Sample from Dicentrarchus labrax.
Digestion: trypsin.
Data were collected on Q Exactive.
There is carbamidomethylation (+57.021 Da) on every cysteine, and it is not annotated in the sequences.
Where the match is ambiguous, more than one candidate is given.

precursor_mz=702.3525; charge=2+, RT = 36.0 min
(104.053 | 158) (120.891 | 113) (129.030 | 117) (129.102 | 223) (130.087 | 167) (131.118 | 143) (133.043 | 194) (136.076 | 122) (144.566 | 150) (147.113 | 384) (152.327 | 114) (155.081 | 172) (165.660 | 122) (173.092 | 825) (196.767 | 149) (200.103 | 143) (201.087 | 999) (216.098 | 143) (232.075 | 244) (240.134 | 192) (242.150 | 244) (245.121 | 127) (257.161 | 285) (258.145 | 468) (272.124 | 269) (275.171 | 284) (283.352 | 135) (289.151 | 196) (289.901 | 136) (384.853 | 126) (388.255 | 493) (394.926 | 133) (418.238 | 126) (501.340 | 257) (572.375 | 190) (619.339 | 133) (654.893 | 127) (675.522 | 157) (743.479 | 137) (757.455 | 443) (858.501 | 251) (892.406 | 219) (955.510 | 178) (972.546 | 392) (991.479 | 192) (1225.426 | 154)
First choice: AEACNTGQALLQK - almost certain, 99%
Calculated monoisotopic mass: 1402.6875 Da
Error: +2.1 ppm
Matched intensity: 64%
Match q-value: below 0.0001
Protein: DEP domain-containing protein (zgc:152951, A0A8C4DD34)
Location: 174-186
Organism: Dicentrarchus labrax
Observed mass: 1402.690 Da
What each peak is: 129.102 -> y1-H2O, 130.087 -> y1-NH3, 133.043 -> C(cam) immonium, 147.113 -> y1, 173.092 -> a2, 200.103 -> int QA, 201.087 -> b2, 216.098 -> int NT, 232.075 -> int AC, 242.150 -> int LQ, 257.161 -> y2-H2O, 258.145 -> y2-NH3, 272.124 -> b3, 275.171 -> y2, 388.255 -> y3, 501.340 -> y4, 572.375 -> y5, 757.455 -> y7, 858.501 -> y8, 972.546 -> y9